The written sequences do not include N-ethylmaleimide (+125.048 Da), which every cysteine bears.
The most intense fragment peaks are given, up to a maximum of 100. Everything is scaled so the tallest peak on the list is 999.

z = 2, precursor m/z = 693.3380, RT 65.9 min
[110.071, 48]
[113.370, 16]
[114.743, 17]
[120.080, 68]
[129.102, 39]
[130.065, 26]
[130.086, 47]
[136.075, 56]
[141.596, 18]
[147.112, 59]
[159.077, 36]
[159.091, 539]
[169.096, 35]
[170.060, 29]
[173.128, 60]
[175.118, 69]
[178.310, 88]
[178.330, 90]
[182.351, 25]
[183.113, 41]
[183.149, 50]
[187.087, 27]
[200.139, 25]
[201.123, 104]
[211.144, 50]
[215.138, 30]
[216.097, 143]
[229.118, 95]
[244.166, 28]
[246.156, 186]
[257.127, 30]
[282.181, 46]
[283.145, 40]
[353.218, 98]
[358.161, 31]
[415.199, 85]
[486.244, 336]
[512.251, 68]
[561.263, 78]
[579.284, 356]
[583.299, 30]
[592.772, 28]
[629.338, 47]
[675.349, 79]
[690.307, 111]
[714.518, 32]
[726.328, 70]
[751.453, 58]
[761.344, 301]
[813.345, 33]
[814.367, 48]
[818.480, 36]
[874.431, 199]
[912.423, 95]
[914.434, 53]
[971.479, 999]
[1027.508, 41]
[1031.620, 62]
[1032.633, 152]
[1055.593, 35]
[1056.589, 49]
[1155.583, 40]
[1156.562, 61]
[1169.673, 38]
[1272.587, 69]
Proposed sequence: IDWPIAEEADAR [favoured]; else IDWPLAEEADAR [outside chance]
Neutral mass: 1384.661 Da
What each peak is, taking the likeliest candidate: imm W 159.091 | y1 175.118 | internal PI-CO 183.149 | a2 201.123 | internal PI 211.144 | b2 229.118 | y2 246.156 | internal PIA 282.181 | b3 415.199 | y9^2 486.244 | b4 512.251 | y5 561.263 | y10^2 579.284 | y6 690.307 | y7 761.344 | y8 874.431 | y9 971.479 | y11 1272.587

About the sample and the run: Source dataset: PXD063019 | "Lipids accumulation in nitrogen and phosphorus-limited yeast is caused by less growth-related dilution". The study's record names Yarrowia lipolytica and Rhodotorula toruloides. Cryomilled cells lysed in SDS, reduced, NEM-alkylated, methanol-chloroform precipitated, UPS2 spiked, LysC/trypsin digested, medium-pH reverse-phase fractionated into 24 fractions; label-free DDA on nLC-1200 with Orbitrap Fusion Lumos, 90-min gradient. Digested with trypsin. For these spectra the fragmentation method was HCD.